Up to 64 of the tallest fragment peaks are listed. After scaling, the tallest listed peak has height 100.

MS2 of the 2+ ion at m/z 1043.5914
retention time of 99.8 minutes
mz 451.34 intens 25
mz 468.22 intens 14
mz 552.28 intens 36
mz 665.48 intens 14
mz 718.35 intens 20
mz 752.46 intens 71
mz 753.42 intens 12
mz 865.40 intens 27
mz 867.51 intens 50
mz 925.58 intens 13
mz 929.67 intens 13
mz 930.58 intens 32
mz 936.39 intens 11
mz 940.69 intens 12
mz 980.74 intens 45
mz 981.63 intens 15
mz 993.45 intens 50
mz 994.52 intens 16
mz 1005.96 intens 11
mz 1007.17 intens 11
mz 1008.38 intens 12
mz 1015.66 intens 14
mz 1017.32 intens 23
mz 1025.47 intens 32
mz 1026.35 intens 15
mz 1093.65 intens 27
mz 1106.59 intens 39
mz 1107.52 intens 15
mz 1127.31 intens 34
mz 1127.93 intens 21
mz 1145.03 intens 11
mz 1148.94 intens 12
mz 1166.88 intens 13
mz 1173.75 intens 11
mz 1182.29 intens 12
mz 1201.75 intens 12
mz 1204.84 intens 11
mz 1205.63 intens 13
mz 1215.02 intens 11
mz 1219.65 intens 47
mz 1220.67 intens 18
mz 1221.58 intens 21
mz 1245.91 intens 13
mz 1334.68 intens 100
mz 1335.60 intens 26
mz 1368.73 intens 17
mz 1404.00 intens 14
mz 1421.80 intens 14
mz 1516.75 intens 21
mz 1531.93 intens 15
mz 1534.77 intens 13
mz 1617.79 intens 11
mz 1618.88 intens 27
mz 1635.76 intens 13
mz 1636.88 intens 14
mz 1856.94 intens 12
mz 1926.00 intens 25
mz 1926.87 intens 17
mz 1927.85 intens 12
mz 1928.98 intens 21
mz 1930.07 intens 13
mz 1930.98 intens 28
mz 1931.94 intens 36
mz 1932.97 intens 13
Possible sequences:
1) [TMTpro]-YSYFQLLDSLTK[TMTpro]: 99%
PTMs: a TMTpro tag on the N-terminus and a TMTpro tag on K12
Chemical formula: C86[13C]14H154N16[15N]4O27
Precursor mass error: +1.9 ppm
Intensity explained: 60%
Bond coverage: 11 of 11
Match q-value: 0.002
Measured neutral mass: 2085.168 Da
Residues the ladder does not order: none
What each peak is:
451.34 y1
468.22 b1
552.28 y2
665.48 y3
718.35 b3
752.46 y4
753.42 y4 iso1
865.40 b4
867.51 y5
980.74 y6
981.63 y6 iso1
993.45 b5
994.52 b5 iso1
1093.65 y7
1106.59 b6
1107.52 b6 iso1
1219.65 b7
1220.67 b7 iso1
1221.58 y8
1334.68 b8
1335.60 b8 iso1
1368.73 y9
1421.80 b9
1516.75 b10-18
1531.93 y10
1534.77 b10
1617.79 b11-18
1618.88 y11
1635.76 b11
1636.88 b11 iso1

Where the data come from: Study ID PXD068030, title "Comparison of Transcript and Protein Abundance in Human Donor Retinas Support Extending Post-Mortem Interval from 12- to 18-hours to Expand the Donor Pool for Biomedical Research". The sample was prepared from Homo sapiens. Sample conditions: material: retina (macular punch inferior to fovea); mixed in multiplex: post-mortem interval 12 h and 18 h, 7 donors; fraction: high pH fraction 35% acetonitrile. The protease here was trypsin. Acquired on Orbitrap Eclipse with CID. MS2 resolution: low (0.5 m/z tolerance).